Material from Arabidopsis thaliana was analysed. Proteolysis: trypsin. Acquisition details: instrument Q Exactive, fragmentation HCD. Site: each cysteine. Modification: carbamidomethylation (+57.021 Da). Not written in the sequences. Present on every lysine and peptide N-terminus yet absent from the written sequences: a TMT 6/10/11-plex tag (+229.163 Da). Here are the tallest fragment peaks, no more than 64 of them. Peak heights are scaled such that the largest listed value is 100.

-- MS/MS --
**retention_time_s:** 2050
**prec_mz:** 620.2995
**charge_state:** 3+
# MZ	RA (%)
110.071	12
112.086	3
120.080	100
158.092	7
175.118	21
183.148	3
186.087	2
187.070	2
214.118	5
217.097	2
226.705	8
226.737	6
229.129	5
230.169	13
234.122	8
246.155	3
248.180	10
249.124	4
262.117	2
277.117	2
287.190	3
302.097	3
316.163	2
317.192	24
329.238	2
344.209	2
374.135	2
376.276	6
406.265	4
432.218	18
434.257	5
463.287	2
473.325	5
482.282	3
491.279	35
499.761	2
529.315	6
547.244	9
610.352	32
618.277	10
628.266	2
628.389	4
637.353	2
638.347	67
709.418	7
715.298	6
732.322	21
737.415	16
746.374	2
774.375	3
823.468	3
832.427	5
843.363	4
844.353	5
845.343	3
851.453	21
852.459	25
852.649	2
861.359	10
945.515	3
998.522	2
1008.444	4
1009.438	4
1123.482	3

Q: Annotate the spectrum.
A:
- 175.118: y1 +R
- 246.155: y2 +A
- 317.192: y3 +A
- 432.218: y4 +D
- 547.244: y5 +D
- 618.277: y6 +A
- 732.322: y7 +N
- 861.359: y8 +E
- 287.190: b1 +G
- 434.257: b2 +F
- 491.279: b3 +G
- 638.347: b4 +F
- 737.415: b5 +V
- 851.453: b6 +N
- 998.522: b7 +F
- 158.092: y1-NH3
- 229.129: y2-NH3
- 715.298: y7-NH3
- 843.363: y8-H2O
- 406.265: a2
- 463.287: a3
- 610.352: a4
- 709.418: a5
- 823.468: a6
- 186.087: internal NA
- 187.070: internal AD
- 214.118: internal VN
- 234.122: internal NF-CO
- 249.124: internal FE-CO
- 262.117: internal NF
- 277.117: internal FE
- 302.097: internal ADD
- 112.086: immonium R-NH3
- 120.080: immonium F
- 230.169: intact tag

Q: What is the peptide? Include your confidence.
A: GFGFVNFENADDAAR
Est. probability: 0.99

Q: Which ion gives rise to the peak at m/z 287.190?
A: The signal at m/z 287.190 corresponds to b1, namely the first residue (G), charge 1+.

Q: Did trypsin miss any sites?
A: No, none.